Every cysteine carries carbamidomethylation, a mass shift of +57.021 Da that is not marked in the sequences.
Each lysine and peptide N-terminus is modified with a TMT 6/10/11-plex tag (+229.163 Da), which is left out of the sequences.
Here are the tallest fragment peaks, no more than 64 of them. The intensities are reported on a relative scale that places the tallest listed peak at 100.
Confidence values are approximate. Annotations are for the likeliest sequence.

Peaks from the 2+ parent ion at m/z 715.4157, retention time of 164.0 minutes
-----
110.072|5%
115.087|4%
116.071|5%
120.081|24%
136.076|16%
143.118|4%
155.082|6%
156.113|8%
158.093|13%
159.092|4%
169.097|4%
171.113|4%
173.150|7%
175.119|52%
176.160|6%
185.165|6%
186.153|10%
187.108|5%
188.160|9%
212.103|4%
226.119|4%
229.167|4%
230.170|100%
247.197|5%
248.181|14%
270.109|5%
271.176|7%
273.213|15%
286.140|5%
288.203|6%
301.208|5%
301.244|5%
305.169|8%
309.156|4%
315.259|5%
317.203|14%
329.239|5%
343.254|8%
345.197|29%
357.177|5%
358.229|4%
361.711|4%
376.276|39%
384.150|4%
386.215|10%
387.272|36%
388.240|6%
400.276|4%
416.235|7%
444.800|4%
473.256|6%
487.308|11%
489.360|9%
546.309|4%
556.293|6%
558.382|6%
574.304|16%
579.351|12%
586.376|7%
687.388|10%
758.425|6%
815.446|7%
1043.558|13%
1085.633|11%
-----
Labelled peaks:
m/z 158.093: y1-NH3
m/z 175.119: y1
m/z 230.170: cleaved tag
m/z 271.176: y2-NH3
m/z 286.140: GLD internal
m/z 288.203: y2
m/z 317.203: a1
m/z 345.197: b1
m/z 357.177: AGLD internal
m/z 387.272: y3
m/z 388.240: a2
m/z 416.235: b2
m/z 473.256: b3
m/z 546.309: a4
m/z 556.293: b4-H2O
m/z 574.304: b4
m/z 687.388: b5
m/z 758.425: b6
m/z 815.446: b7
m/z 1043.558: b9
m/z 1085.633: y11
First choice: DAGTIAGLDVLR
Match confidence: 99%
Elemental formula: C59[13C]4H109N16[15N]O20; Error: +2.0 ppm; Explained intensity: 52%; Cleavages seen: 10 of 11; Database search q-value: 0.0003; Neutral mass: 1428.817 Da; Residues whose order the peaks leave open: L8-D9

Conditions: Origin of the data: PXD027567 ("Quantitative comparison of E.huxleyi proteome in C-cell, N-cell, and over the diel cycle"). The sample was sourced from Emiliania huxleyi. The proteins had been digested by trypsin. Instrument: Q Exactive HF (fragmentation by HCD).